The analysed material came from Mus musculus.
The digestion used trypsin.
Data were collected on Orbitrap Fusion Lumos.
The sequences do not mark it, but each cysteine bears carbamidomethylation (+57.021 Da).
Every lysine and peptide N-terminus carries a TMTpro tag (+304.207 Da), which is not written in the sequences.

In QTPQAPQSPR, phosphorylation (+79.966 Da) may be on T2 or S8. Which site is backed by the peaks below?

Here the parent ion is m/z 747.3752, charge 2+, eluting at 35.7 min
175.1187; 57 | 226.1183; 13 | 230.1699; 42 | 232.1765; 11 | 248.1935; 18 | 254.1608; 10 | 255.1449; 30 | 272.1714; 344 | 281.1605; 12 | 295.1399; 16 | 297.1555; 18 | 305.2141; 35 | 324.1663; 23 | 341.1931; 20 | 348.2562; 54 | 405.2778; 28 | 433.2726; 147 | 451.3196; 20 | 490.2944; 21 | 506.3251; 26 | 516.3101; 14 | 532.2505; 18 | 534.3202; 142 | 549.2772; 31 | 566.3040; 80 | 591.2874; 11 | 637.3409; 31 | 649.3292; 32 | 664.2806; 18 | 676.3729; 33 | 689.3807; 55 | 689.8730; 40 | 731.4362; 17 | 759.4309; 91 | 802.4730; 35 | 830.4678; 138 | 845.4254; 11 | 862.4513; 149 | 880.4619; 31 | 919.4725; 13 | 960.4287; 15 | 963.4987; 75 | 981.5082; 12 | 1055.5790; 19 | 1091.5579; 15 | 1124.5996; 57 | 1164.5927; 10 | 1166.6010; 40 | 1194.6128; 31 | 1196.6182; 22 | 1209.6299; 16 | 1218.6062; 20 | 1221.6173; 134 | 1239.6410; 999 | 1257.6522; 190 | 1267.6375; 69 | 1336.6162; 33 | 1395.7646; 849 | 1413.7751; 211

The modification sits at S8, so the peptide is QTPQAPQS(+79.97)PR. Ion(s) b2 at 534.3202, b4 at 759.4309 and b5 at 830.4678: match for S8, no match for T2.

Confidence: 99%
Fragment ions: [(175.1187, "y1 +R"), (272.1714, "y2 +P"), (664.2806, "y5 +PQS(+79.97)"), (960.4287, "y8 +PQA"), (433.2726, "b1 +Q"), (534.3202, "b2 +T"), (759.4309, "b4 +PQ"), (830.4678, "b5 +A"), (1055.5790, "b7 +PQ"), (254.1608, "y2-H2O"), (255.1449, "y2-NH3"), (341.1931, "y3-H3PO4"), (566.3040, "y5-H3PO4"), (637.3409, "y6-H3PO4"), (862.4513, "y8-H3PO4"), (963.4987, "y9-H3PO4"), (516.3101, "b2-H2O"), (1124.5996, "b8-H3PO4"), (405.2778, "a1"), (506.3251, "a2"), (731.4362, "a4"), (802.4730, "a5"), (297.1555, "internal-PQA"), (305.2141, "whole tag")]